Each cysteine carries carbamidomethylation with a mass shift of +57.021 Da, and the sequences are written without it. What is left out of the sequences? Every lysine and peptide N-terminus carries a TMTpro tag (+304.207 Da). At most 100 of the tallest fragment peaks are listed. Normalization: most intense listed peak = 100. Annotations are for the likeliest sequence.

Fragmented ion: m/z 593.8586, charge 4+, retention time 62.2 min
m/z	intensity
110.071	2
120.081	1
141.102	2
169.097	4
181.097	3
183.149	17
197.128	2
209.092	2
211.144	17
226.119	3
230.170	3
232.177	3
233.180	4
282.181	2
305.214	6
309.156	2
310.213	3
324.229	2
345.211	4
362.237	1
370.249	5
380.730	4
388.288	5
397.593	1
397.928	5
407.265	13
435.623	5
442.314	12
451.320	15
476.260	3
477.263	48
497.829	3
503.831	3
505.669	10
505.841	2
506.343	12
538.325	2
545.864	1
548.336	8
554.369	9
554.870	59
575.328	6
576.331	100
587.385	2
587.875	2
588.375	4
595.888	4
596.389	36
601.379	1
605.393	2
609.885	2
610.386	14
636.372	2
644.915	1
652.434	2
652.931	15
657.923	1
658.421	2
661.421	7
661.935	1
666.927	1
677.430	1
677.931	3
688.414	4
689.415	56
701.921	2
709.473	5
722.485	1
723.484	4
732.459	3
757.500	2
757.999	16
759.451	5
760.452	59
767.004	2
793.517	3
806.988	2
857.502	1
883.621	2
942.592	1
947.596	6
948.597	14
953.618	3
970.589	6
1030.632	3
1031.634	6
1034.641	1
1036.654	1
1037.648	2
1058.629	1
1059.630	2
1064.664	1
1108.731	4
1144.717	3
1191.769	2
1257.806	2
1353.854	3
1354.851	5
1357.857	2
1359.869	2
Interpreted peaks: y1 +K 451.320, y2 +K 883.621, y2++ 442.314, y3++ +Q 506.343, y4 +P 1108.731, y4++ 554.870, y4+++ 370.249, y6++ +IT(ph) 701.921, y8++ +PL 806.988, y8+++ 538.325, b1 +G 362.237, b2 +D 477.263, b3 +V 576.331, b4 +I 689.415, b5 +A 760.452, b6 +P 857.502, b7 +L 970.589, y3-NH3++ 497.829, y5-H3PO4 1191.769, y5-H3PO4++ 596.389, y5-H2O++ 636.372, y6-H3PO4++ 652.931, y7-H3PO4++ 709.473, y8-H3PO4++ 757.999, y9-H3PO4++ 793.517, a3 548.336, a4 661.421, a5 732.459, a7 942.592, internal-AP-CO 141.102, internal-AP 169.097, internal-PL-CO 183.149, internal-PL 211.144, internal-PQ 226.119, internal-IAP 282.181, internal-PLI 324.229, internal-PQK 658.421, whole tag 305.214
Peptide call: GDVIAPLIT(ph)PQKK (99%)
Modified residues: phosphorylation on T9
Explained intensity: 72%
Backbone bonds with an ion: 11 of 12
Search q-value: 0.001
From protein: Deoxynucleoside triphosphate triphosphohydrolase SAMHD1 (SAMHD1, Q9Y3Z3)
Location: 584-596
Organism: Homo sapiens
Cleavage: one end was not made by the enzyme

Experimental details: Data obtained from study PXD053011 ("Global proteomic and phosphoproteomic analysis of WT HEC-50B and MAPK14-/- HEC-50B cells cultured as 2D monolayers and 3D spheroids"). Taxon: Homo sapiens. Experimental condition: strain: HEC-50B; material: cells; time: 12 days culture; extract: phosphopeptides (Fe-NTA enrichment); mixed conditions: wild type and MAPK14 knockout, 2D monolayer and 3D spheroid; fraction: 2. Digestion enzyme: trypsin. For these measurements the instrument was Orbitrap Exploris 480 and fragmentation was done by HCD.